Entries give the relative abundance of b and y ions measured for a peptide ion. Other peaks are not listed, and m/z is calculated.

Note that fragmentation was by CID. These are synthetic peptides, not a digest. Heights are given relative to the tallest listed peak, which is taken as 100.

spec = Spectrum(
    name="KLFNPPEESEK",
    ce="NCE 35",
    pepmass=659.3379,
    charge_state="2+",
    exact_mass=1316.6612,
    data=[(242.186,4,"b2"),(276.155,1,"y2"),(311.140,1,"y5++"),(359.666,1,"y6++"),(363.187,9,"y3"),(389.255,7,"b3"),(408.193,4,"y7++"),(465.214,1,"y8++"),(478.248,1,"b8++"),(492.230,7,"y4"),(503.298,7,"b4"),(521.764,1,"b9++"),(538.748,1,"y9++"),(586.285,1,"b10++"),(595.290,2,"y10++"),(600.350,3,"b5"),(621.273,1,"y5"),(697.403,1,"b6"),(718.325,11,"y6"),(815.378,100,"y7"),(826.446,7,"b7"),(929.421,23,"y8"),(955.488,8,"b8"),(1042.520,4,"b9"),(1076.490,33,"y9"),(1171.563,11,"b10"),(1189.573,17,"y10")]
)

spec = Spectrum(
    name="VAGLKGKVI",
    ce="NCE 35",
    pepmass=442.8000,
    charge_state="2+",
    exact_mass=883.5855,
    data=[(132.102,9,"y1"),(171.113,23,"b2"),(228.134,12,"b3"),(231.170,23,"y2"),(272.694,1,"y5++"),(327.719,20,"b7++"),(329.237,5,"y6++"),(341.218,13,"b4"),(357.747,58,"y7++"),(359.265,2,"y3"),(377.253,100,"b8++"),(393.266,66,"y8++"),(416.287,16,"y4"),(469.313,5,"b5"),(526.335,6,"b6"),(544.382,24,"y5"),(654.430,52,"b7"),(657.466,4,"y6"),(714.487,52,"y7"),(753.498,37,"b8"),(785.524,11,"y8")]
)

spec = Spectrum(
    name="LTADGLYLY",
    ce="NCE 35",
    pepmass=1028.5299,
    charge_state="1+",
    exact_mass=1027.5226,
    data=[(286.176,1,"b3"),(295.165,1,"y2"),(401.203,4,"b4"),(458.225,8,"b5"),(458.229,8,"y3"),(571.309,21,"b6"),(571.313,21,"y4"),(628.334,3,"y5"),(734.372,59,"b7"),(743.361,6,"y6"),(814.398,11,"y7"),(847.456,100,"b8"),(915.446,1,"y8")]
)

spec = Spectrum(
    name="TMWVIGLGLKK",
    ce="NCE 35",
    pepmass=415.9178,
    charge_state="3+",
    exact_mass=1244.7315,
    data=[(138.108,1,"y2++"),(147.113,1,"y1"),(223.160,1,"y4++"),(233.095,11,"b2"),(275.208,1,"y2"),(279.702,1,"y5++"),(308.213,1,"y6++"),(364.755,2,"y7++"),(388.292,6,"y3"),(445.313,1,"y4"),(507.329,100,"y9++"),(518.243,1,"b4"),(550.320,1,"b10++"),(558.397,1,"y5"),(572.849,5,"y10++"),(615.419,2,"y6"),(631.327,1,"b5"),(688.349,1,"b6"),(728.503,2,"y7"),(801.433,1,"b7"),(827.571,1,"y8"),(858.454,1,"b8"),(971.538,1,"b9")]
)

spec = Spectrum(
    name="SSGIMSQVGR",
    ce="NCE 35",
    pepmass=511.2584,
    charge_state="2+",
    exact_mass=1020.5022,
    data=[(175.071,5,"b2"),(175.119,5,"y1"),(232.093,20,"b3"),(232.140,20,"y2"),(273.653,1,"y5++"),(331.209,15,"y3"),(339.174,2,"y6++"),(345.177,24,"b4"),(395.716,2,"y7++"),(424.226,8,"y8++"),(459.267,11,"y4"),(467.742,3,"y9++"),(476.217,18,"b5"),(546.299,48,"y5"),(563.249,3,"b6"),(677.340,100,"y6"),(691.308,7,"b7"),(790.376,14,"b8"),(790.424,14,"y7"),(847.398,19,"b9"),(847.445,19,"y8"),(934.477,1,"y9")]
)

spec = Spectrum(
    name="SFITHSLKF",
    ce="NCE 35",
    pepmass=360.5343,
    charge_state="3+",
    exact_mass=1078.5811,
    data=[(147.594,1,"y2++"),(166.086,3,"y1"),(235.108,16,"b2"),(247.652,1,"y4++"),(293.653,1,"b5++"),(316.182,4,"y5++"),(337.169,4,"b6++"),(348.192,2,"b3"),(366.706,2,"y6++"),(407.265,1,"y3"),(423.248,100,"y7++"),(449.239,1,"b4"),(457.758,3,"b8++"),(494.297,2,"y4"),(496.782,5,"y8++"),(631.356,1,"y5"),(732.404,1,"y6")]
)

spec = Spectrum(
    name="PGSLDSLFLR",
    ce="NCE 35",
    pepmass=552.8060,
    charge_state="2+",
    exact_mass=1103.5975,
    data=[(155.081,1,"b2"),(175.119,5,"y1"),(242.114,19,"b3"),(288.203,7,"y2"),(318.197,1,"y5++"),(355.198,12,"b4"),(375.711,1,"y6++"),(432.253,1,"y7++"),(435.271,24,"y3"),(470.225,63,"b5"),(475.769,1,"y8++"),(504.280,1,"y9++"),(548.355,6,"y4"),(557.257,1,"b6"),(635.388,100,"y5"),(670.341,3,"b7"),(750.414,87,"y6"),(817.409,3,"b8"),(863.499,15,"y7"),(930.493,3,"b9"),(950.531,29,"y8"),(1007.552,30,"y9")]
)

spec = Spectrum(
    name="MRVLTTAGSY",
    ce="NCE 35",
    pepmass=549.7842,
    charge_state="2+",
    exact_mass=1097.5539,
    data=[(182.081,53,"y1"),(269.113,30,"y2"),(288.149,10,"b2"),(301.178,1,"b5++"),(326.135,28,"y3"),(387.217,9,"b3"),(387.221,9,"b7++"),(397.172,18,"y4"),(415.731,6,"b8++"),(459.247,67,"b9++"),(484.264,1,"y9++"),(498.219,34,"y5"),(500.301,69,"b4"),(599.267,45,"y6"),(601.349,47,"b5"),(702.397,37,"b6"),(712.351,6,"y7"),(773.434,86,"b7"),(811.420,12,"y8"),(830.455,50,"b8"),(917.487,100,"b9"),(967.521,1,"y9")]
)

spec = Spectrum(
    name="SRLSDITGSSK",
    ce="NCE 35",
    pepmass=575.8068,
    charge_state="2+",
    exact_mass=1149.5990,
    data=[(234.145,9,"y2"),(240.127,1,"y5++"),(244.140,4,"b2"),(280.145,1,"b5++"),(296.669,1,"y6++"),(321.177,6,"y3"),(357.224,1,"b3"),(378.198,14,"y4"),(387.211,2,"b7++"),(397.698,1,"y8++"),(415.722,2,"b8++"),(444.257,8,"b4"),(454.240,1,"y9++"),(459.238,2,"b9++"),(479.246,16,"y5"),(502.754,1,"b10++"),(532.291,2,"y10++"),(559.283,100,"b5"),(592.330,56,"y6"),(672.367,19,"b6"),(707.357,4,"y7"),(773.415,18,"b7"),(794.389,10,"y8"),(830.437,17,"b8"),(907.473,15,"y9"),(917.469,24,"b9"),(1004.501,27,"b10"),(1063.574,1,"y10")]
)